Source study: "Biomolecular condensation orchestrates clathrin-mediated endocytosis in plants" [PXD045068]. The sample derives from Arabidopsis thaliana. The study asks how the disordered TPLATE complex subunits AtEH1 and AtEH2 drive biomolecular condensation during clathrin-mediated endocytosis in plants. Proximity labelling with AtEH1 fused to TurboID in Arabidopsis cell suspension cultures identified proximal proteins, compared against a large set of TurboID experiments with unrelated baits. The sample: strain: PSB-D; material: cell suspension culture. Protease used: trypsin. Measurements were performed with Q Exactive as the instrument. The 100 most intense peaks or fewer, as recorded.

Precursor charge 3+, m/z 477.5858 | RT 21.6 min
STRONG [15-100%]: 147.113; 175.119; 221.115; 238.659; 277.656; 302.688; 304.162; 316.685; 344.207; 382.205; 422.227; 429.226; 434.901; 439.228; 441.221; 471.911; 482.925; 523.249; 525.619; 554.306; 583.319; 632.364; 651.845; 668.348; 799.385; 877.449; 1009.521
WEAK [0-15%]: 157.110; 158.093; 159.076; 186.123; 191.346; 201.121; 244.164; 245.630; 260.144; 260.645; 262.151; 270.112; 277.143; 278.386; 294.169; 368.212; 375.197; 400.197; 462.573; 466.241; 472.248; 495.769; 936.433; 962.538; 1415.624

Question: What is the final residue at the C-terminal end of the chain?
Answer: Residue: arginine (R).

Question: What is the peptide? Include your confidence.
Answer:
1) GAHRPIMNLHER (0.99)

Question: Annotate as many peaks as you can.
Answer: y1 175.119 | y2 304.162 | y3 441.221 | y3++ 221.115 | y4 554.306 | y4++ 277.656 | y5 668.348 | y6 799.385 | y6++ 400.197 | y8 1009.521 | y9++ 583.319 | y10++ 651.845 | y10+++ 434.901 | b4 422.227 | b5++ 260.144 | b6 632.364 | b6++ 316.685 | b7++ 382.205 | b8 877.449 | b8++ 439.228 | b9++ 495.769 | y1-H2O 157.110 | y1-NH3 158.093 | parent-NH3+++ 471.911 | int(HR) 294.169 | b5++ M+1 260.645 | parent-NH3+++ M+1 472.248